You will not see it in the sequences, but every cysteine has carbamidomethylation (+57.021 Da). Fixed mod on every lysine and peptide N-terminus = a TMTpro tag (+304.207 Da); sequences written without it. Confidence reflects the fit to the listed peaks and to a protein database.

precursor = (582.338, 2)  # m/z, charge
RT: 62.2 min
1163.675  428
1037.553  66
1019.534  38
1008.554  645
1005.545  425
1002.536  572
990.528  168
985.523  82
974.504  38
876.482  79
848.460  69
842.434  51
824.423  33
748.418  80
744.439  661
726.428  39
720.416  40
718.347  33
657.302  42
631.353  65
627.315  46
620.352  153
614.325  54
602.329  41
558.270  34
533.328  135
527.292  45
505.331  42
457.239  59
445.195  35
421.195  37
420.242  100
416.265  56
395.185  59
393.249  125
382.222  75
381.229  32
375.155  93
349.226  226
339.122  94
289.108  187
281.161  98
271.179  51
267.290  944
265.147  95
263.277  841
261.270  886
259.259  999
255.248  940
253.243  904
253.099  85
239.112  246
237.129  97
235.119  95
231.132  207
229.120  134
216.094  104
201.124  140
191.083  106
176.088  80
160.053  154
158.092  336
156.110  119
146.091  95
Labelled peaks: y3 +QIR = 416.265; y5 +SQ = 631.353; y6 +L = 744.439; b1 +D = 420.242; b2 +L = 533.328; b3 +S = 620.352; b4 +Q = 748.418; b5 +Q = 876.482; y1-NH3 = 158.092; y2-NH3 = 271.179; y4-NH3 = 527.292; y5-NH3 = 614.325; y6-H2O = 726.428; a2 = 505.331; precursor = 1163.675
Candidate: DLSQQIR
Probability correct: 0.90
PTMs: only the fixed ones; Molecular formula: C43[13C]7H87N13[15N]2O16; Monoisotopic mass: 1162.6631 Da; Share of listed intensity explained: 18%; Cleavages seen: 5 of 6; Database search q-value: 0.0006; Neutral mass: 1162.661 Da; Order not shown by the fragments: I6-R7

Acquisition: The sample analysed here came from Cricetulus griseus. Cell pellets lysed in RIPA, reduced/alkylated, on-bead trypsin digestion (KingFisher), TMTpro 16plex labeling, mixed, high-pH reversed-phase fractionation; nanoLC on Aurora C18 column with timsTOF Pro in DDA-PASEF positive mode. Sample details: run type: fraction series; strain: CHO-K1 GS; material: cells; extract: tryptic peptides, high pH reversed-phase fraction; fraction: fraction 2. Protease for the digest: trypsin. Mass spectrometer used: timsTOF Pro.